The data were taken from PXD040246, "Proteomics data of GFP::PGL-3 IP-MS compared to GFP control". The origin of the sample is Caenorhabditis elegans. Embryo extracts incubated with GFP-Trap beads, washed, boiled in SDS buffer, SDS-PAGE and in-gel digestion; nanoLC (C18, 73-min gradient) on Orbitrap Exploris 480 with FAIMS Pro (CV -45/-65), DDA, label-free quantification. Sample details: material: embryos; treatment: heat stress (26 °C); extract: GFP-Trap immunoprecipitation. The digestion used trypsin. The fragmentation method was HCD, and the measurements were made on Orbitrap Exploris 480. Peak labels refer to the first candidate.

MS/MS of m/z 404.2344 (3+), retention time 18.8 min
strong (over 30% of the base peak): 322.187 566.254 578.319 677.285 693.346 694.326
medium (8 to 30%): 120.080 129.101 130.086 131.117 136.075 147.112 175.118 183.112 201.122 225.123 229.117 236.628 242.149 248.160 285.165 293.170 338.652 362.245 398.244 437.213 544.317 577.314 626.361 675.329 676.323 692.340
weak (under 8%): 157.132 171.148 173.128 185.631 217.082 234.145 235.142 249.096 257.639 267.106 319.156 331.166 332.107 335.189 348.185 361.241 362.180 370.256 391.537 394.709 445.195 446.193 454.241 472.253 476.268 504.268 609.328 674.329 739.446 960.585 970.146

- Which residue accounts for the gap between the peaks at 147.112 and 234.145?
  Observed difference: 87.033. Matching residue: serine (S). Residue mass: 87.032.

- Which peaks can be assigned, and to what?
  129.101: y1-H2O; 130.086: y1-NH3; 147.112: y1; 234.145: y2; 236.628: y4(2+); 285.165: b2; 293.170: y5(2+); 335.189: y3; 370.256: a3; 398.244: b3; 454.241: y4-H2O; 472.253: y4; 609.328: b5-NH3; 626.361: b5; 739.446: b6

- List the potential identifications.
  RQILDIHTSK
Confidence in the match: 99%

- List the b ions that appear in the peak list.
  b2, b3, b5 and b6.

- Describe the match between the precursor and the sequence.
  Theory gives m/z 404.2349; the error is then -1.3 ppm.

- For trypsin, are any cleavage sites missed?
  Yes; the enzyme missed 1, after R1.

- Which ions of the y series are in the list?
  y1, y2, y3, y4 and y5.